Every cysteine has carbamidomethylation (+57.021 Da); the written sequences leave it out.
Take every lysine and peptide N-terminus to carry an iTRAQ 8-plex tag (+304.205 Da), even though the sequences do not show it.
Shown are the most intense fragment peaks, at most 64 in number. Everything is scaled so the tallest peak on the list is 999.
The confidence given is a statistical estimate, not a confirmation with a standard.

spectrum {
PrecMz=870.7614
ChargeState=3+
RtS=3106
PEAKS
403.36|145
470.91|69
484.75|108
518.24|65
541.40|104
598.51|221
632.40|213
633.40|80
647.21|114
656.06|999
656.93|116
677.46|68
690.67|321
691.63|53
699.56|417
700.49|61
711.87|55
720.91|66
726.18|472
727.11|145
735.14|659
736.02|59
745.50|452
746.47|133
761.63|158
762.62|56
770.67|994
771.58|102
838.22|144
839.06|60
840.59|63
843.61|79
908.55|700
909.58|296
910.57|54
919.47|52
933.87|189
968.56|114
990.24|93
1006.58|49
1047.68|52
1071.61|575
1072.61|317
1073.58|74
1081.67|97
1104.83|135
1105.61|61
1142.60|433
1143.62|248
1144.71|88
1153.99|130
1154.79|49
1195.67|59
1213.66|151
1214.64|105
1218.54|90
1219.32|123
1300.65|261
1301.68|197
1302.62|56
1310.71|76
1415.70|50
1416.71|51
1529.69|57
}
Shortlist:
1) SREYQLNDSAAYYLNDLDR	99%
Modified residues: only the fixed ones; Formula: C106[13C]7H172N31[15N]O39; Monoisotopic mass: 2609.2665 Da; Error: -1.6 ppm; Cleavages seen: 15 of 18; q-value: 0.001; Residues the ladder does not order: S1-E3, L17-D18
Peak labels: y3 at 403.36 | y4 at 518.24 | y5 at 632.40 | y6 at 745.50 | y7 at 908.55 | y8 at 1071.61 | y9 at 1142.60 | y10 at 1213.66 | y11 at 1300.65 | y12 at 1415.70 | y13 at 1529.69 | b3 at 677.46 | b4 at 840.59 | b5 at 968.56 | b5^2 at 484.75 | b6 at 1081.67 | b6^2 at 541.40 | b8 at 1310.71 | b8^2 at 656.06 | b9^2 at 699.56 | b10^2 at 735.14 | b11^2 at 770.67 | b13^2 at 933.87 | b14^2 at 990.24 | b16^2 at 1104.83 | b18^2 at 1218.54 | b9-H2O^2 at 690.67 | b10-H2O^2 at 726.18 | b11-H2O^2 at 761.63 | b7^2 or y10-H2O^2 at 598.51 | y5 M+1 at 633.40 | y6 M+1 at 746.47 | y7 M+1 at 909.58 | y8 M+1 at 1072.61 | y9 M+1 at 1143.62 | y10 M+1 at 1214.64 | y11 M+1 at 1301.68 | y12 M+1 at 1416.71

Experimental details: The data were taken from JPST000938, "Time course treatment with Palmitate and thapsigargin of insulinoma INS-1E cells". Sample origin: Rattus rattus. Sample conditions: material: INS-1E insulinoma cells; strain: INS-1E. Digestion protease: trypsin. Which instrument and fragmentation? LTQ Orbitrap Velos and CID. Fragment masses are of low resolution, good to about 0.5 m/z.